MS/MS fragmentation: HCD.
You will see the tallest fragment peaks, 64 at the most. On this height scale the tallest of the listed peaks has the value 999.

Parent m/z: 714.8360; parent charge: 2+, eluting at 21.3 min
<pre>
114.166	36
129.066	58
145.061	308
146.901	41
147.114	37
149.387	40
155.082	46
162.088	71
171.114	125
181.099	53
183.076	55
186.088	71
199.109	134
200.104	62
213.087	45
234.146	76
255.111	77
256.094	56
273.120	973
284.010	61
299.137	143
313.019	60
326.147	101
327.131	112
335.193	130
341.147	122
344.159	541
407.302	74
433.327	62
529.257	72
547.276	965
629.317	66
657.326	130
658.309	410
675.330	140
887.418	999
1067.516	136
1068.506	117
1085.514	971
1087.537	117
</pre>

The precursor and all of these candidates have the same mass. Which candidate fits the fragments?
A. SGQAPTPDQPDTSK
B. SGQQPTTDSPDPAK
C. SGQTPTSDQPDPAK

Best fit: A
b and y ions matched in the spectrum: 10 for A, 3 for B and 3 for C.

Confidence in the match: firm, 99%
Ion assignments:
147.114 y1+
234.146 y2+
335.193 y3+
547.276 y5+
675.330 y6+
887.418 y8+
1085.514 y10+
145.061 b2+
273.120 b3+
344.159 b4+
529.257 y5-H2O+
657.326 y6-H2O+
658.309 y6-NH3+
1067.516 y10-H2O+
255.111 b3-H2O+
256.094 b3-NH3+
326.147 b4-H2O+
327.131 b4-NH3+
171.114 int PT-CO
181.099 int PT-H2O
186.088 int GQ
199.109 int PT
200.104 int QA
213.087 int PD
341.147 int PDQ